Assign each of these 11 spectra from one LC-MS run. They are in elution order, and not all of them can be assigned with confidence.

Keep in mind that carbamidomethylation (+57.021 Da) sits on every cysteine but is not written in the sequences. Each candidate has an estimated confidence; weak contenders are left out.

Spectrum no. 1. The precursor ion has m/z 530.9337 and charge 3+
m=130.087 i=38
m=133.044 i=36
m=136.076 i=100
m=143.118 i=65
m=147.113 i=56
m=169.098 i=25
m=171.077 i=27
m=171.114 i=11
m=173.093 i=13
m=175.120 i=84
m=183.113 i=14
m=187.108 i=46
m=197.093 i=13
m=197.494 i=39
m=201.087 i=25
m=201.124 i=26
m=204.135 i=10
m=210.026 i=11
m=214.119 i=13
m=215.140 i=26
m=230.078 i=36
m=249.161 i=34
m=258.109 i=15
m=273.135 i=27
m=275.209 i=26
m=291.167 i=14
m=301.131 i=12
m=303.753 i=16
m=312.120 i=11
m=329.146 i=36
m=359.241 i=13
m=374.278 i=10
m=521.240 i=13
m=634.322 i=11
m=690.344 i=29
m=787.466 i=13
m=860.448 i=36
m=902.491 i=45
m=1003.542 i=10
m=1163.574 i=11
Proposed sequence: VNDVCTN(+0.98)GQDLVKK, probability 0.98
Peak labels: 147.11 -> y1, 275.21 -> y2, 374.28 -> y3, 787.47 -> y7, 902.49 -> y8, 1003.54 -> y9, 1163.57 -> y10, 214.12 -> b2, 329.15 -> b3, 130.09 -> y1-NH3, 197.09 -> b2-NH3, 312.12 -> b3-NH3, 133.04 -> imm. C(cam)

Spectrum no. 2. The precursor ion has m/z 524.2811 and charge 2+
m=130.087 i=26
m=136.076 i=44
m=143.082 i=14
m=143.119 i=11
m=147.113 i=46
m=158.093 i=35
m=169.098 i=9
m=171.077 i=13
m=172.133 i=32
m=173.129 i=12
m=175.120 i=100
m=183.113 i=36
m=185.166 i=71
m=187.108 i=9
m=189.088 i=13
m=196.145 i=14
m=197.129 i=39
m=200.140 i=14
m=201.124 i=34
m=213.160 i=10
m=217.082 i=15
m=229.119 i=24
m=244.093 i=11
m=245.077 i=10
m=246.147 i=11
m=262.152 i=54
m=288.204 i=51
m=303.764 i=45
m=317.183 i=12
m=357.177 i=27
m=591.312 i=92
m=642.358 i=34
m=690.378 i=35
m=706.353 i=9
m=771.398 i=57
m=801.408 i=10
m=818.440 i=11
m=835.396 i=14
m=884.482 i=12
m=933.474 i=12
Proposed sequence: LDQVSSEIR with an M+1 precursor, probability 0.99
Peak labels: 175.12 -> y1, 288.20 -> y2, 591.31 -> y5, 690.38 -> y6, 818.44 -> y7, 933.47 -> y8, 229.12 -> b2, 357.18 -> b3, 158.09 -> y1-NH3, 801.41 -> y7-NH3, 201.12 -> a2

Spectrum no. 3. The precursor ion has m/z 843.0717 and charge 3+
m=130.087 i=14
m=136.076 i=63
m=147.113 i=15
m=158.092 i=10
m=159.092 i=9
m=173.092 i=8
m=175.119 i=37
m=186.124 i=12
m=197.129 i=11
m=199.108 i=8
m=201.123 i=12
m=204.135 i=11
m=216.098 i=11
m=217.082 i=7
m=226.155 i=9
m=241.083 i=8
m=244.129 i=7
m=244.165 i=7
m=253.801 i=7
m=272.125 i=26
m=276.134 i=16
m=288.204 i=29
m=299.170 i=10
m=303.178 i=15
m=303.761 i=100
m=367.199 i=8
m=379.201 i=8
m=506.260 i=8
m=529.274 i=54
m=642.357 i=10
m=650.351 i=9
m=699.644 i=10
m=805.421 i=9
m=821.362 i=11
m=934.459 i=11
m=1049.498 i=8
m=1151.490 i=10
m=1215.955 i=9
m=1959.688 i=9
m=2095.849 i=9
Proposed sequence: DGVISVDRDSGQFTDEYLPEQR with an M+1 precursor, probability 0.90
Peak labels: 175.12 -> y1, 303.18 -> y2, 529.27 -> y4, 642.36 -> y5, 805.42 -> y6, 934.46 -> y7, 1049.50 -> y8, 272.13 -> b3, 158.09 -> y1-NH3, 367.20 -> b4-H2O, 244.13 -> a3, 136.08 -> imm. Y

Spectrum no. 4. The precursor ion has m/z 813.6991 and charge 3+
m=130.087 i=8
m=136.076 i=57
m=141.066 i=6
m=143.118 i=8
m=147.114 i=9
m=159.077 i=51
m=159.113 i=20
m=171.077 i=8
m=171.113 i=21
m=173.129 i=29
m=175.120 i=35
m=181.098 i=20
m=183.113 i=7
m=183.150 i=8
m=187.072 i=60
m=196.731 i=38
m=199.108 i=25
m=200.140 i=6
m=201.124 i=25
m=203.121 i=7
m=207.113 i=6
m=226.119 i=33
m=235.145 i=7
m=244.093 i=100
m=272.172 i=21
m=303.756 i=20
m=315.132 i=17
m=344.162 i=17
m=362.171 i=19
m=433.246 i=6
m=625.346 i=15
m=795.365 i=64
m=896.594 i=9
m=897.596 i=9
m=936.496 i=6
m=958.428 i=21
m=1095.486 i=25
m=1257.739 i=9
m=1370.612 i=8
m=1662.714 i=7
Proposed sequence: DAGAPTYVYEFQHYPSFSSDR with an M+2 precursor, probability 0.90
Peak labels: 175.12 -> y1, 795.37 -> y7, 958.43 -> y8, 1095.49 -> y9, 1370.61 -> y11, 1662.71 -> y13, 187.07 -> b2, 244.09 -> b3, 315.13 -> b4, 159.08 -> a2, 171.11 -> int. PT-CO, 181.10 -> int. PT-H2O, 199.11 -> int. PT, 226.12 -> int. GAP, 344.16 -> int. PTY-H2O, 362.17 -> int. PTY, 136.08 -> imm. Y

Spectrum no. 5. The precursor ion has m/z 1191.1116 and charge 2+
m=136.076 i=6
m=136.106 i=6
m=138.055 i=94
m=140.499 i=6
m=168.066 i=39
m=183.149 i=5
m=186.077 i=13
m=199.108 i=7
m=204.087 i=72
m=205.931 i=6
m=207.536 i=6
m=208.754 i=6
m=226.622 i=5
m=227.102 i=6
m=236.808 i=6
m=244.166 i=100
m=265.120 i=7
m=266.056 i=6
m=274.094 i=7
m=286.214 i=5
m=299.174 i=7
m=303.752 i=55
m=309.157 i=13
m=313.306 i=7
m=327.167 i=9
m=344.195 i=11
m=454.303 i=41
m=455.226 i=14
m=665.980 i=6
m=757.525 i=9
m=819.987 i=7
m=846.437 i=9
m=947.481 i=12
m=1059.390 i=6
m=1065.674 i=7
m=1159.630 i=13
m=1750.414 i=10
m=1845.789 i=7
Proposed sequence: YTPTQQGSMQVLVTYGGDPIPK with an M+1 precursor, probability 0.85 / anything else, probability 0.15
Peak labels: 244.17 -> y2, 454.30 -> y4, 846.44 -> y8, 947.48 -> y9, 1159.63 -> y11, 265.12 -> b2, 309.16 -> int. PTQ-H2O, 327.17 -> int. PTQ, 455.23 -> int. PTQQ, 136.08 -> imm. Y

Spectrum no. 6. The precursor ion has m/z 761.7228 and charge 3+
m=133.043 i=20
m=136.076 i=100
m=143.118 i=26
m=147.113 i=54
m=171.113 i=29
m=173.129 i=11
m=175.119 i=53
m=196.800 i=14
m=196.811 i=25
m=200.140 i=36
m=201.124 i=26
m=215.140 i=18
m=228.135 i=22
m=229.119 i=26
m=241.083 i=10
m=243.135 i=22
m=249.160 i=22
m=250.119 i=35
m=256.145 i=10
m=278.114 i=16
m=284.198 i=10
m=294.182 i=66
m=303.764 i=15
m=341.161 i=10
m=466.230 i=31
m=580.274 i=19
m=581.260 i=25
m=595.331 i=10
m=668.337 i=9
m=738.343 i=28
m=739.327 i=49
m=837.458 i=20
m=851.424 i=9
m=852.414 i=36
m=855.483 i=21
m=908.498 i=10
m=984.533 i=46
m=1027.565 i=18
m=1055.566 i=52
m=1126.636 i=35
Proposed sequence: FPNRLNLEAVNYLSAN(+0.98)GDFK, probability 0.80 / anything else, probability 0.20
Peak labels: 147.11 -> y1, 294.18 -> y2, 466.23 -> y4, 581.26 -> y5, 739.33 -> y7, 852.41 -> y8, 855.48 -> b7, 984.53 -> b8, 1055.57 -> b9, 341.16 -> b3-H2O, 1027.57 -> a9, 143.12 -> int. AV-CO, 171.11 -> int. AV, 173.13 -> int. LS-CO, 200.14 -> int. LN-CO, 201.12 -> int. LS, 215.14 -> int. LE-CO, 228.14 -> int. LN, 243.14 -> int. LE, 250.12 -> int. NY-CO, 278.11 -> int. NY, 595.33 -> int. PNRLN, 136.08 -> imm. Y

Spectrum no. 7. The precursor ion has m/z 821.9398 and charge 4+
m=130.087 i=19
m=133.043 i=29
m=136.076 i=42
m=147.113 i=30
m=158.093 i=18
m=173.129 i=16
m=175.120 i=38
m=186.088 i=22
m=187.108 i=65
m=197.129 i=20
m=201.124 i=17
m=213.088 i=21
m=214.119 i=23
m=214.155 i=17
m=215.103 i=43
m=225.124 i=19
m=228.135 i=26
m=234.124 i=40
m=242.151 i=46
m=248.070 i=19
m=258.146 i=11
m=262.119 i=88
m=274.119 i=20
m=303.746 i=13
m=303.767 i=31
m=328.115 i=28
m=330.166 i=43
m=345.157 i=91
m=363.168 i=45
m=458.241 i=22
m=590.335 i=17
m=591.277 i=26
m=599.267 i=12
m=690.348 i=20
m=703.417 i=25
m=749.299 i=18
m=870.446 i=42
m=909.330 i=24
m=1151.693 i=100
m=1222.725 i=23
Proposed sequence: DVFGSIAGSDQLNVISCQGLAPQGRPGISLVK with an M+1 precursor, probability 0.55 / anything else, probability 0.45
Peak labels: 147.11 -> y1, 1151.69 -> y11, 1222.73 -> y12, 215.10 -> b2, 690.35 -> b7, 130.09 -> y1-NH3, 187.11 -> a2, 242.15 -> int. IAG, 258.15 -> int. GSI, 133.04 -> imm. C(cam)

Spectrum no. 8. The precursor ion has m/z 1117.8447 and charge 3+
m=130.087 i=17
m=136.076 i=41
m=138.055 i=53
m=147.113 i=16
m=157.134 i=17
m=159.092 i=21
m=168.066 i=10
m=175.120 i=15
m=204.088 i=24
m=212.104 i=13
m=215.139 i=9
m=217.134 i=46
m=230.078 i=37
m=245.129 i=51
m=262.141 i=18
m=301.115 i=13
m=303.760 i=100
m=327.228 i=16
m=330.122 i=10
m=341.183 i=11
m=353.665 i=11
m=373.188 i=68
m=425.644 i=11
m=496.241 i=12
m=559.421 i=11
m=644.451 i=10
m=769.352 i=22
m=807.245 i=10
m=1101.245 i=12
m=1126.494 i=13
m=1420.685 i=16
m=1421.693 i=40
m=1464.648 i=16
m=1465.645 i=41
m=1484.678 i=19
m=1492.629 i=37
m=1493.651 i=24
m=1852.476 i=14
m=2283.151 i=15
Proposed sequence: DGGAWGTEQRESAFPFQP(+15.99)GSVMEVCISFDK with an M+3 precursor, probability 0.60 / DGGAWGTEQRESAFPFQPGSVM(+15.99)EVCISFDK with an M+3 precursor, probability 0.30
Same sequence; the site is what is uncertain.
Peak labels, taking the likeliest candidate: 147.11 -> y1, 262.14 -> y2, 496.24 -> y4, 769.35 -> y6, 1484.68 -> y13, 230.08 -> b3, 301.12 -> b4, 130.09 -> y1-NH3, 373.19 -> int. PFQ, 159.09 -> imm. W

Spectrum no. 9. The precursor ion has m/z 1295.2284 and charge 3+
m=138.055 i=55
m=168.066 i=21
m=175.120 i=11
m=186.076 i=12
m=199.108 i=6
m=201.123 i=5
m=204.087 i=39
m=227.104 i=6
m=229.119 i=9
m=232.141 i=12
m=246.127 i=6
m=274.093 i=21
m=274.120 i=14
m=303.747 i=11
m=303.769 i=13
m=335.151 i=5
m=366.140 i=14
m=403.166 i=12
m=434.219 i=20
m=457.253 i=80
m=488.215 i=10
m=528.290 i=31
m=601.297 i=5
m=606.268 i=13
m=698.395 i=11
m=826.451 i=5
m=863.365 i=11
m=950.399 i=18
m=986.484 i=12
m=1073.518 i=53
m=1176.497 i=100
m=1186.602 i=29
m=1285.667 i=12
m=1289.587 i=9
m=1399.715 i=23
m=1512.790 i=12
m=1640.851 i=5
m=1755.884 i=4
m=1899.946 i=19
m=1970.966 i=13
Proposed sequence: DLIETCCAAGQQWAIDNDECLEIPESGAEGDVCR with an M+2 precursor, probability 0.85 / anything else, probability 0.15
Peak labels: 175.12 -> y1, 335.15 -> y2, 434.22 -> y3, 606.27 -> y5, 863.37 -> y8, 950.40 -> y9, 1176.50 -> y11, 1289.59 -> y12, 229.12 -> b2, 201.12 -> a2, 403.17 -> int. ECL

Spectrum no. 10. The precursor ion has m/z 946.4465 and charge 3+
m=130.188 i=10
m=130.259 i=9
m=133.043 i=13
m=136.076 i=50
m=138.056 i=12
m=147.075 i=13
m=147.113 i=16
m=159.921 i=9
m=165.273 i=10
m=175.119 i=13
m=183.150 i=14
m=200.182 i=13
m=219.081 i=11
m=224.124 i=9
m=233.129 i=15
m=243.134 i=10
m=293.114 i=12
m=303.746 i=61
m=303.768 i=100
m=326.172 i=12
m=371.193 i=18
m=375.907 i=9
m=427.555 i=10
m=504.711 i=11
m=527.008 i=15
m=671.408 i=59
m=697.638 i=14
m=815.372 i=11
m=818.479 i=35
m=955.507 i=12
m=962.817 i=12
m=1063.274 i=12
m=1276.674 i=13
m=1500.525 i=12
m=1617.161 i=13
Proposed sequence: IEQLCSGAAYCQFMDMLFPGSVALK with an M+1 precursor, probability 0.55 / anything else, probability 0.45
Peak labels: 147.11 -> y1, 671.41 -> y7, 818.48 -> y8, 243.13 -> b2, 371.19 -> b3, 133.04 -> imm. C(cam), 136.08 -> imm. Y

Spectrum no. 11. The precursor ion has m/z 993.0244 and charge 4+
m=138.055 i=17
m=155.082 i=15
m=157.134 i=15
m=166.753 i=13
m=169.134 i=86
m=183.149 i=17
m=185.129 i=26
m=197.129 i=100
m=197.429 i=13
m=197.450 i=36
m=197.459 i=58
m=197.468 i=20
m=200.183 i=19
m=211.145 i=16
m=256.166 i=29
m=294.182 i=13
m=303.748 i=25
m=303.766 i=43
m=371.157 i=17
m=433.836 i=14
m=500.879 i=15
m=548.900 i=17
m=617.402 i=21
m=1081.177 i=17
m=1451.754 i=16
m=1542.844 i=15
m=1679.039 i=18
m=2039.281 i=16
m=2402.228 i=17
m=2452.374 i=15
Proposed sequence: AIAISAGVPVVPGTDAPITSLHEAHEFSNTYGFPIIFK with an M+2 precursor, probability 0.40 / AIAISAGVPVVPGTDAPITSLHEAHEFSN(+0.98)TYGFPIIFK with an M+1 precursor, probability 0.20 / anything else, probability 0.40
The extra dalton could be deamidation or an isotope peak.
Peak labels, taking the likeliest candidate: 294.18 -> y2, 617.40 -> y5, 185.13 -> b2, 256.17 -> b3, 157.13 -> a2

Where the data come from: organism=Equus caballus. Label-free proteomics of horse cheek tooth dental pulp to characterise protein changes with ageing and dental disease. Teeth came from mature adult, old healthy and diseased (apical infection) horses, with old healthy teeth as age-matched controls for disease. The sample: material: dental pulp of cheek tooth; extract: guanidine hydrochloride extract. Proteins were subjected to digestion with trypsin. The instrument used was Q Exactive HF.